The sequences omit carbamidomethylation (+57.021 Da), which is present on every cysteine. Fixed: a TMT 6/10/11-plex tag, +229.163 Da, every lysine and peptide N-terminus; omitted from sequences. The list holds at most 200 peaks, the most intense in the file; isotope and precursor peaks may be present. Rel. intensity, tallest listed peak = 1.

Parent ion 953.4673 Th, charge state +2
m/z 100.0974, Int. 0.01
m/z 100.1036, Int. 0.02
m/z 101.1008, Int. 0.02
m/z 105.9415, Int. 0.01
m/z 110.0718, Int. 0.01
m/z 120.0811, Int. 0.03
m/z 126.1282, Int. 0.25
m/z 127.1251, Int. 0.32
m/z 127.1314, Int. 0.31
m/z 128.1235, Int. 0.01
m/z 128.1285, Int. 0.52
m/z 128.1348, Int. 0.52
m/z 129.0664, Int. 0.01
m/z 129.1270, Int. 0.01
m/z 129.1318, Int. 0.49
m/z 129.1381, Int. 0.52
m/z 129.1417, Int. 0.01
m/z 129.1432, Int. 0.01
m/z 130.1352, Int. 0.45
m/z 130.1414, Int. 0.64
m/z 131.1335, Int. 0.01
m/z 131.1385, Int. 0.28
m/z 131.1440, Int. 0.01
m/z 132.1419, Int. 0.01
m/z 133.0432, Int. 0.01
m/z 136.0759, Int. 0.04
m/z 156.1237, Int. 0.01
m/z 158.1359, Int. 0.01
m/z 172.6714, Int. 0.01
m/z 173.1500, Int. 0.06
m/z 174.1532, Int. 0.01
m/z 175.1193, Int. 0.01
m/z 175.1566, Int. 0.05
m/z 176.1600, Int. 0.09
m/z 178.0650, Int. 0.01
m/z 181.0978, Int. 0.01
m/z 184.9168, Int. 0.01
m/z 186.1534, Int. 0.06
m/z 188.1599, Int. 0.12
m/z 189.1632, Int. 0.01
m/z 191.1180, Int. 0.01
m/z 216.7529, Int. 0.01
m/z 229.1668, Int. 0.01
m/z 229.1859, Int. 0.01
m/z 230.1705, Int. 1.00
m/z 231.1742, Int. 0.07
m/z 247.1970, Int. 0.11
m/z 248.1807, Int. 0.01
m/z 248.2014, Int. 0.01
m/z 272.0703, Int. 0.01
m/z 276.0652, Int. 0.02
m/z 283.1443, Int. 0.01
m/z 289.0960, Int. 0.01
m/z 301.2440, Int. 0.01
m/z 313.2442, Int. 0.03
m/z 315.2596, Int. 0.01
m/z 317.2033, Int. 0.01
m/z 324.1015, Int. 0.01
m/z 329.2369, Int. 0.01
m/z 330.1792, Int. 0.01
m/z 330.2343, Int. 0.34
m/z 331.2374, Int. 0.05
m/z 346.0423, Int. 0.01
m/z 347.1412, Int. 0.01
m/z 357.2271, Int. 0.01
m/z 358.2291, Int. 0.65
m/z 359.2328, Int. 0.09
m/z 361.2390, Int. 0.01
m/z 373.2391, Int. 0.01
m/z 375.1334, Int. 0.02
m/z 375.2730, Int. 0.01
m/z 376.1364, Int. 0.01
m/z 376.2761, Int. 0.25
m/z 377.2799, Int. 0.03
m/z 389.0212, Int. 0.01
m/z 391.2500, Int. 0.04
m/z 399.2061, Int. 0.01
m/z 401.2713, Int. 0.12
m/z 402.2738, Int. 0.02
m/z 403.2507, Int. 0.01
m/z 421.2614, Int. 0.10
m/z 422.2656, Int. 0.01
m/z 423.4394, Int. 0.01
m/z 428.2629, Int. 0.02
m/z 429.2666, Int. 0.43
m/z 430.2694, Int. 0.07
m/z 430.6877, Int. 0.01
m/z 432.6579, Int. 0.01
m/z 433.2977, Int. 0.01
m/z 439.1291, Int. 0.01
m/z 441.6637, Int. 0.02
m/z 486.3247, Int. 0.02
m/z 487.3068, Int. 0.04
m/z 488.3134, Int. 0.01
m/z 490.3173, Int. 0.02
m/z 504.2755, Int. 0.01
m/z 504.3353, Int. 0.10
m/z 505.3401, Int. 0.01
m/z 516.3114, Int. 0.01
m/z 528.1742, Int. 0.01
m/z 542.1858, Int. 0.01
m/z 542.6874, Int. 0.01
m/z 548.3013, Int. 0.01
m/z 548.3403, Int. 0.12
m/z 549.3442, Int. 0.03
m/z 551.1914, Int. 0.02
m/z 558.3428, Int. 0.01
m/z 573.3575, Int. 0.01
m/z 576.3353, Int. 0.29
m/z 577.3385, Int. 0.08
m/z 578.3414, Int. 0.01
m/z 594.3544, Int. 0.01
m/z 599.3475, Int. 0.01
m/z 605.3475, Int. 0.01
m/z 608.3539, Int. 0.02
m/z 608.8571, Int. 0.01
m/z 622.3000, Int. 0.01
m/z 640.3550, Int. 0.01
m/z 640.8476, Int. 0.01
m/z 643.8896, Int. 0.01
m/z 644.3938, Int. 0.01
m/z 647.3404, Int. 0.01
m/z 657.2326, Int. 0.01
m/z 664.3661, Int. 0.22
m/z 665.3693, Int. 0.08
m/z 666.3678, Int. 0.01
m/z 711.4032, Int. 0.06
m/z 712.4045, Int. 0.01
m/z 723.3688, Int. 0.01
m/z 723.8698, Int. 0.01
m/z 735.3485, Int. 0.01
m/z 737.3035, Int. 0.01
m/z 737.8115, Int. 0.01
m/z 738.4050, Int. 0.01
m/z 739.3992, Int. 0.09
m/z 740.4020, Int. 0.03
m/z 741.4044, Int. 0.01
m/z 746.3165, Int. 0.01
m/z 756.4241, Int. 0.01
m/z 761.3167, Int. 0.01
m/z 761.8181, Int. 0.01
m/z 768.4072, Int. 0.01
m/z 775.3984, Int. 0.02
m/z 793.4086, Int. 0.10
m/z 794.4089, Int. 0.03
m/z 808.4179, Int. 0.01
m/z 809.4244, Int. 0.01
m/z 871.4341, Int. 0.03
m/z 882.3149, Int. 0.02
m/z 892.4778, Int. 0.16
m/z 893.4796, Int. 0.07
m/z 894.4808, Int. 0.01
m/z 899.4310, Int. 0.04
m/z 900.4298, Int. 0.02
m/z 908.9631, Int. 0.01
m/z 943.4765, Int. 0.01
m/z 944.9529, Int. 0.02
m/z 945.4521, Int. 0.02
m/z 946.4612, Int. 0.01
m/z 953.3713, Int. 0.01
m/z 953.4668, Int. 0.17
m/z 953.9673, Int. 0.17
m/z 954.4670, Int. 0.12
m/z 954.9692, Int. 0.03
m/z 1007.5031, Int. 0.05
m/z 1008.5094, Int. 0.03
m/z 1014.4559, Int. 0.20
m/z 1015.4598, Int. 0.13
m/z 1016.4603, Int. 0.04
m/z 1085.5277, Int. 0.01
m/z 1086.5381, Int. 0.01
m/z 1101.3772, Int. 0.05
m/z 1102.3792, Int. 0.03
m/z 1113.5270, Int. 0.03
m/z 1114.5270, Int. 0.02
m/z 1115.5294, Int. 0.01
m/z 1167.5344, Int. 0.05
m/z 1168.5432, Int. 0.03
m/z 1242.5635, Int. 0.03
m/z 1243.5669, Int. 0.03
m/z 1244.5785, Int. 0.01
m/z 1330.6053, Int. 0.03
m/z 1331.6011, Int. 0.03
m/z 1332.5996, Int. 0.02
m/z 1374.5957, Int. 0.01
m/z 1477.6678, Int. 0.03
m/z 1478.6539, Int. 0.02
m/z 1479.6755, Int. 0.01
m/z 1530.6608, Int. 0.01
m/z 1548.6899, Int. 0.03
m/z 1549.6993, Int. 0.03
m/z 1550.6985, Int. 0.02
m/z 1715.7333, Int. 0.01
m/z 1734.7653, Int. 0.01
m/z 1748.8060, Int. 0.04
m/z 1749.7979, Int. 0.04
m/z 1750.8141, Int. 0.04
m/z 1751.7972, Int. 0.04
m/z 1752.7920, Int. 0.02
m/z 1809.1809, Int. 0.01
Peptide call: QAFYCDVECQK
P(correct): 99%
Mods: only the fixed ones
Chemical formula: C77[13C]8H130N18[15N]2O25S2
Monoisotopic mass: 1904.9167 Da
Intensity explained: 86%
Backbone bonds with an ion: 10 of 10
Precursor neutral mass: 1904.920 Da
Residues whose order the peaks leave open: none
Peak assignments: imm. F 120.08, reporter ion 126.13, reporter ion 127.13, reporter ion 127.13, reporter ion 128.12, reporter ion 128.13, reporter ion 128.13, reporter ion 129.13, reporter ion 129.13, reporter ion 129.14, reporter ion 129.14, reporter ion 129.14, reporter ion 130.14, reporter ion 130.14, reporter ion 131.13, reporter ion 131.14, reporter ion 131.14, reporter ion+i 132.14, imm. C(cam) 133.04, imm. Y 136.08, whole tag 230.17, whole tag+i 231.17, internal-CD 276.07, internal-CQ 289.10, internal-YC 324.10, a1 330.23, a1+i 331.24, b1 358.23, b1+i 359.23, internal-CDV 375.13, internal-CDV+i 376.14, y1 376.28, y1+i 377.28, a2 401.27, a2+i 402.27, b2 429.27, b2+i 430.27, internal-YCD 439.13, y2-H2O 486.32, y2-NH3 487.31, y2-NH3+i 488.31, y2 504.34, y2+i 505.34, a3 548.34, a3+i 549.34, b3 576.34, b3+i 577.34, b3+2i 578.34, y3-NH3 647.34, y3 664.37, y3+i 665.37, y3+2i 666.37, a4 711.40, a4+i 712.40, b4 739.40, b4+i 740.40, b4+2i 741.40, y4-H2O 775.40, y4 793.41, y4+i 794.41, a5 871.43, y5 892.48, y5+i 893.48, y5+2i 894.48, b5 899.43, b5+i 900.43, parent-NH3²⁺ 944.95, parent-NH3²⁺+i 945.45, parent²⁺ 953.47, parent²⁺+i 953.97, parent²⁺+2i 954.47, parent²⁺+3i 954.97, y6 1007.50, y6+i 1008.51, b6 1014.46, b6+i 1015.46, b6+2i 1016.46, a7 1085.53, b7 1113.53, b7+i 1114.53, b7+2i 1115.53, y7 1167.53, y7+i 1168.54, b8 1242.56, b8+i 1243.57, b8+2i 1244.58, y8 1330.61, y8+i 1331.60, y8+2i 1332.60, y9 1477.67, b10 1530.66

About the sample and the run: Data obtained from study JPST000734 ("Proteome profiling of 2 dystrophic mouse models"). Source species: Mus musculus. Conditions of this sample: strain: C57BL/6 background; material: tibialis anterior muscle; health: mixed: healthy and Duchenne muscular dystrophy models; time: 16 weeks of age; multiplexed genotypes: wild type, mdx, mdx52 (3 mice each); fraction: IEF fraction 44. The sample was digested using trypsin. Acquisition: HCD on Q Exactive.